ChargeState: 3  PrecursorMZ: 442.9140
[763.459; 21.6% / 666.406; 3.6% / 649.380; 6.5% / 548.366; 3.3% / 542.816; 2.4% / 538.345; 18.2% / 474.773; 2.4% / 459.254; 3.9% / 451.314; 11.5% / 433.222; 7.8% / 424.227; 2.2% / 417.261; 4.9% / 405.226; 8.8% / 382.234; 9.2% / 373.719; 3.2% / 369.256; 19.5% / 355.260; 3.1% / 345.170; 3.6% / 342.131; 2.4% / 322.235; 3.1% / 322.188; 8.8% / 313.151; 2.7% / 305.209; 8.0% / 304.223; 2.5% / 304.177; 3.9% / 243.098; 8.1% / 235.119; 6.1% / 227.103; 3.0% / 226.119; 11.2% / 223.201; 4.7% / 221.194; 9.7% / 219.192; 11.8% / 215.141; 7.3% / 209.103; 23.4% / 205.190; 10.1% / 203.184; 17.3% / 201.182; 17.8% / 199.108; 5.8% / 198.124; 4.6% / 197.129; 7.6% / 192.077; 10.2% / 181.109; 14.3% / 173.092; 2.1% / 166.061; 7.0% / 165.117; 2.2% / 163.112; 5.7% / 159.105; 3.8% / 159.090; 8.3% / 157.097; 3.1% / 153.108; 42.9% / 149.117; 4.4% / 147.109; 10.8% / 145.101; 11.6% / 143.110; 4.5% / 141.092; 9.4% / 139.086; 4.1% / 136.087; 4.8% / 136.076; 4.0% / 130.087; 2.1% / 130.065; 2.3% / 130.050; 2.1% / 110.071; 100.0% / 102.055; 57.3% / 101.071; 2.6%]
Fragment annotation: 101.07: immonium Q, 102.06: immonium E, 110.07: immonium H, 243.10: b2, 305.21: whole tag, 313.15: internal-PQS, 322.19: internal-LAH, 373.72: y4-NH3^2+, 382.23: y4^2+, 451.31: y1, 538.35: y2, 542.82: y7^2+, 649.38: y3-NH3, 666.41: y3, 763.46: y4
Shortlist:
#1 (ac)-AELAHPQSK(itraq8), confident
Chemical formula: C51[13C]7H95N16[15N]O18
Theoretical neutral mass: 1325.7246 Da
Precursor error: -3.3 ppm
Explained intensity: 42%
Cleavages seen: 5 of 8
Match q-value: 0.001
Order taken from the database: A1-E2, L3-H5

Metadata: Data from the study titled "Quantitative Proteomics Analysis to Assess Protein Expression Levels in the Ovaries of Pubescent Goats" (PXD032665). This one is from Capra hircus. Conditions of this sample: strain: Anhui white goat; material: ovary; itraq mix: prepubertal and pubertal ovaries. Digestion was done with trypsin. The peptides were measured on Q Exactive HF.